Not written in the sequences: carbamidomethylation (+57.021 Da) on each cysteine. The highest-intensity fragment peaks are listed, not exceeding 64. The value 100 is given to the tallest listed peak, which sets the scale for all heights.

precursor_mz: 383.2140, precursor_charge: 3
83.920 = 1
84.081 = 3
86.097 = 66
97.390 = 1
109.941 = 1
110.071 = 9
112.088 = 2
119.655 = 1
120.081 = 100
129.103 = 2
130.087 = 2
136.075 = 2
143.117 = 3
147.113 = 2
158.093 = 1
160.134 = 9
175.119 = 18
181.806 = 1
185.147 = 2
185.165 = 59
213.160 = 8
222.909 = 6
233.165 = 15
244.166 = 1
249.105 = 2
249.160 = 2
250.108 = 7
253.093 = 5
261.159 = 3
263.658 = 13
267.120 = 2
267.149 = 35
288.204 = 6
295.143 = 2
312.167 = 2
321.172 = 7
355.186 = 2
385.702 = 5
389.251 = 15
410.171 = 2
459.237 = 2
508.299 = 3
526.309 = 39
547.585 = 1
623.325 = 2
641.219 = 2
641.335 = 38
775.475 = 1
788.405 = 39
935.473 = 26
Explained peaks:
175.119: y1 +R
288.204: y2 +I
389.251: y3 +T
526.309: y4 +H
263.658: y4 2+
641.335: y5 +D
321.172: y5 2+
788.405: y6 +F
935.473: y7 +F
213.160: b2 +VI
158.093: y1-NH3
508.299: y4-H2O
623.325: y5-H2O
312.167: y5-H2O 2+
385.702: y6-H2O 2+
459.237: y7-H2O 2+
185.165: a2
233.165: int IF-CO
253.093: int DH
261.159: int IF
267.149: int FF-CO
295.143: int FF
410.171: int FFD
86.097: L/I immonium
110.071: H immonium
112.088: R-NH3 immonium
120.081: F immonium
Match: VIFFDHTIR (firm)
PTMs: none
Calculated mass: 1146.6186 Da
Error: +1.4 ppm
Matched intensity: 90%
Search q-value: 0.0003
Protein match: 7alpha-cephem-methoxylase P8 chain (BJF96_g292, A0A2J8F8M8)

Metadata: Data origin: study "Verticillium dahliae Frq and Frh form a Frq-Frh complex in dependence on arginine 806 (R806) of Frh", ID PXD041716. Species of origin: Verticillium dahliae JR2. The proteins were cleaved with trypsin. Measured on Q Exactive HF. The peak lists were processed by MaxQuant, which moves fragments of known charge to their 1+ m/z.